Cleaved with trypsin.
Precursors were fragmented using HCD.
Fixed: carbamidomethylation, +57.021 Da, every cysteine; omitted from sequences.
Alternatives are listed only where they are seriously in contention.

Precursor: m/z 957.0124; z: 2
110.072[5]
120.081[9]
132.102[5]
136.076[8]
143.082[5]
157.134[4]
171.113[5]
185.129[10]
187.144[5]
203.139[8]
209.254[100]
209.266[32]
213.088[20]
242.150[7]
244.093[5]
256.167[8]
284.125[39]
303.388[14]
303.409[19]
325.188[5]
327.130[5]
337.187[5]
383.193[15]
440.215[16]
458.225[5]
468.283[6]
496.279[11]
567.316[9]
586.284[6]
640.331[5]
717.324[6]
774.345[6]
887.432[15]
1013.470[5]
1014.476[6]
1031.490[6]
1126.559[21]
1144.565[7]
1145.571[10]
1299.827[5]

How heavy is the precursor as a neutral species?
1912.010 Da [(m/z − 1.00728) × 2].

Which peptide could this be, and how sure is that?
DGATLQMGIGSIPDAVLAAL (prob. 99%)

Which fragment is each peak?
132.10  y1
203.14  y2
244.09  b3
458.23  b5
586.28  b6
717.32  b7
774.35  b8
887.43  b9
1031.49  b11
1144.57  b12
185.13  y2-H2O
256.17  y3-H2O
327.13  b4-H2O
440.22  b5-H2O
1013.47  b11-H2O
1126.56  b12-H2O
284.13  internal-PDA
383.19  internal-PDAV
496.28  internal-PDAVL
567.32  internal-PDAVLA
1014.48  b11-H2O 13C
1145.57  b12 13C